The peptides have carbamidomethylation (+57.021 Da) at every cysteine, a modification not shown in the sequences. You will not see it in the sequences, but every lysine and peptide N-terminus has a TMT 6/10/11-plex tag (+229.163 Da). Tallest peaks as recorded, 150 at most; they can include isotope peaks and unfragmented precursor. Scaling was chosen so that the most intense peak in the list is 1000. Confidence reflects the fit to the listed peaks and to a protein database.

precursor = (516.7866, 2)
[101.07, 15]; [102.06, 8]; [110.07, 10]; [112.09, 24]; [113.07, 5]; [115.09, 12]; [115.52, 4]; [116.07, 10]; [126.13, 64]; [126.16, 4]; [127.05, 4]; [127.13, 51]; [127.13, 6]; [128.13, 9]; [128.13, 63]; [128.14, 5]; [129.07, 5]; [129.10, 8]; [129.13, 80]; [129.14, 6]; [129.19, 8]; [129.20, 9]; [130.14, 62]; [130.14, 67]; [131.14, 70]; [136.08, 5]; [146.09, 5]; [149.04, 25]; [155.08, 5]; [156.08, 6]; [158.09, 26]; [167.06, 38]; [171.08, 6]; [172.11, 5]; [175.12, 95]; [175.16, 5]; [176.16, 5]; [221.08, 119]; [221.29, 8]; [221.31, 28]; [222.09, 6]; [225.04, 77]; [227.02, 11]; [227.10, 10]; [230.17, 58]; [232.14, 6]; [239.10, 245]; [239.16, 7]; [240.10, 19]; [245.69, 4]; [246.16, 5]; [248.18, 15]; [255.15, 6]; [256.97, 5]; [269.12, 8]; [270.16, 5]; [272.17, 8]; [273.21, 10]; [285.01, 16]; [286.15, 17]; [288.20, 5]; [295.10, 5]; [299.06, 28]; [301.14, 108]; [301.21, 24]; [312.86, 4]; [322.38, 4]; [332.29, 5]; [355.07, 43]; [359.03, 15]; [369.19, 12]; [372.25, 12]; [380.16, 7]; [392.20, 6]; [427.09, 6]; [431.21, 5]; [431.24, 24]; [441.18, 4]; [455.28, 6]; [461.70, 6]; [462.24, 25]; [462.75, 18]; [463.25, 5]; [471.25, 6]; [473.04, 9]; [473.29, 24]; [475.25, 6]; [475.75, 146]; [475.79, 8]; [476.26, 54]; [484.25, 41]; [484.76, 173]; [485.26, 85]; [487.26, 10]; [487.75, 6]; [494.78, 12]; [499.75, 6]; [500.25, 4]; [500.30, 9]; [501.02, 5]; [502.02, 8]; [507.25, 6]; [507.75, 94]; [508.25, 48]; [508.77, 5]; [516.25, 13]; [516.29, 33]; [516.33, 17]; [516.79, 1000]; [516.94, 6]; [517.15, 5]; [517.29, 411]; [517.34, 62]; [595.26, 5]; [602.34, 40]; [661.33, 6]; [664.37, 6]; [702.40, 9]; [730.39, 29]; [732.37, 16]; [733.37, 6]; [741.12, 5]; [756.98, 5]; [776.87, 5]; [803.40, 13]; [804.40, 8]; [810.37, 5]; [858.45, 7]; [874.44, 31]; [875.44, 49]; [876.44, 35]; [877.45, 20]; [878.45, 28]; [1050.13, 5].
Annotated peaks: 175.12 [y1 +R]; 431.24 [y3 +QQ]; 661.33 [y5 +TE]; 732.37 [y6 +A]; 301.21 [b1 +A]; 372.25 [b2 +A]; 473.29 [b3 +T]; 602.34 [b4 +E]; 730.39 [b5 +Q]; 858.45 [b6 +Q]; 158.09 [y1-NH3]; 286.15 [y2-NH3]; 455.28 [b3-H2O]; 273.21 [a1]; 702.40 [a5]; 516.79 [prec++]; 101.07 [imm(Q)]; 102.06 [imm(E)]; 112.09 [imm(R-NH3)]; 230.17 [tag ion]; 126.13 [reporter]; 127.13 [reporter]; 127.13 [reporter]; 128.13 [reporter]; 128.13 [reporter]; 128.14 [reporter]; 129.13 [reporter]; 129.14 [reporter]; 130.14 [reporter]; 130.14 [reporter]; 131.14 [reporter]; 517.29 [prec++ isotope]; 733.37 [y6 isotope]
Ranked matches:
1. AATEQQR (very high)
PTMs: only the fixed ones; Precursor mass error: +2.3 ppm; Share of listed intensity explained: 52%; Bonds covered: 6 of 6; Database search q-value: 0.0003; Observed mass: 1031.559 Da; Residues whose order the peaks leave open: none

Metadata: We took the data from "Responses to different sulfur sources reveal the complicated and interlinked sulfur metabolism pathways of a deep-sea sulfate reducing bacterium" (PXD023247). Species sampled: Oceanidesulfovibrio marinus. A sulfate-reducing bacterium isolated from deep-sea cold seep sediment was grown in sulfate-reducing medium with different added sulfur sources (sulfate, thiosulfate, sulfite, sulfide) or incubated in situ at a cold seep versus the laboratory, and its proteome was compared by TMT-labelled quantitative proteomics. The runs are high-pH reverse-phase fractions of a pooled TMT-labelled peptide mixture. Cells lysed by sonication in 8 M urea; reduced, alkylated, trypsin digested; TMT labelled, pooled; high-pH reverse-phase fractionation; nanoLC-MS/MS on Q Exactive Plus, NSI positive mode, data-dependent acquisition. The sample: run type: fraction series; strain: CS1; material: cells. Digest: trypsin. Acquisition details: instrument Q Exactive Plus, fragmentation HCD.